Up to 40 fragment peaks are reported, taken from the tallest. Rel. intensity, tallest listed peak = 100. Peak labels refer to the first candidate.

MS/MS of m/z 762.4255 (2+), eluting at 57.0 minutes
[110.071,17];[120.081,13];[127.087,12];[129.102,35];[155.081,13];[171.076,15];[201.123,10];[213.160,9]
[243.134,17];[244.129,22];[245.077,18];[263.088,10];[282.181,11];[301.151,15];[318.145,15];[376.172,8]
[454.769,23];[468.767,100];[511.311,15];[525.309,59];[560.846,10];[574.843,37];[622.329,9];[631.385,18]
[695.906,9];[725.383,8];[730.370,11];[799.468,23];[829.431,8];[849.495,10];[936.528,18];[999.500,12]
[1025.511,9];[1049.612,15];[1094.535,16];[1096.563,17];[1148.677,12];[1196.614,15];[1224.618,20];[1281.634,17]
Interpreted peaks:
* 263.088 = y2 +ED
* 376.172 = y3 +L
* 725.383 = y6 +HIV
* 1096.563 = y10
* 201.123 = b2 +LS
* 799.468 = b8
* 936.528 = b9 +H
* 468.767 = b9²⁺
* 1049.612 = b10 +I
* 525.309 = b10²⁺
* 1148.677 = b11 +V
* 574.843 = b11²⁺
* 631.385 = b12²⁺ +L
* 695.906 = b13²⁺ +E
* 245.077 = y2-H2O
* 282.181 = b3-H2O
* 213.160 = int(IV)
* 243.134 = int(LE)
* 301.151 = int(AQT)
* 110.071 = immonium H
Candidate sequences:
- LSVKAQTAHIVLED | firm
Elemental formula: C67H114N18O22; Monoisotopic mass: 1522.8355 Da; Bond coverage: 8 of 13; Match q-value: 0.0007

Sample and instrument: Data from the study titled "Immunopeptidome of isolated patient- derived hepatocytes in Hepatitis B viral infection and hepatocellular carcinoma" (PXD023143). The analysed material came from Homo sapiens. Sample conditions: extract: HLA-I bound peptides (immunoprecipitation). The peptides were not produced by a protease digestion step. How were the spectra acquired? On Orbitrap Fusion Lumos, using HCD.